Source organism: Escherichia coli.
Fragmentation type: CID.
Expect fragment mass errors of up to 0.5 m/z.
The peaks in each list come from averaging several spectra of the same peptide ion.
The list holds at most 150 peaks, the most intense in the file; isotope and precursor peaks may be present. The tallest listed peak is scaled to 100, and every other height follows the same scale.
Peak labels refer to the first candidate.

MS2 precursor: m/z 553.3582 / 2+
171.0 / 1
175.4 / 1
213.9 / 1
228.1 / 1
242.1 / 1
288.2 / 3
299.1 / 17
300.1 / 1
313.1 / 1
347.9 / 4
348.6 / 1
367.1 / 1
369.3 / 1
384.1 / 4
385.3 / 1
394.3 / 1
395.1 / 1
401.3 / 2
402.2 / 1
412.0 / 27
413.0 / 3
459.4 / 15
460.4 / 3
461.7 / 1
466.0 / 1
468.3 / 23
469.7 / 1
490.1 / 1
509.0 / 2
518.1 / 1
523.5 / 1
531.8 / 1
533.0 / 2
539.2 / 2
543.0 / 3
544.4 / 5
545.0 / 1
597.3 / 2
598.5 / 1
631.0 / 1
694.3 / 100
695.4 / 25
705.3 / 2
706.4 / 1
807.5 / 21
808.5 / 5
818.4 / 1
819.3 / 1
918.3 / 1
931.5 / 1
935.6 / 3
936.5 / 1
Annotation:
288.2 y2 +LR
401.3 y3 +I
597.3 y5 +PV
694.3 y6 +P
347.9 y6++
807.5 y7 +L
935.6 y8 +Q
468.3 y8++
299.1 b3 +AVQ
412.0 b4 +L
544.4 precursor-H2O++
402.2 y3 isotope
413.0 b4 isotope
695.4 y6 isotope
808.5 y7 isotope
936.5 y8 isotope
Best candidate: AVQLPPVILR, probability 99%
Modifications: none | Elemental formula: C52H92N14O12 | Theoretical neutral mass: 1104.7019 Da | Matched intensity: 81% | From protein: Glycine dehydrogenase (decarboxylating) (gcvP, P33195) | Order not fixed by the main ion series: A1-V2, P6-V7, L9-R10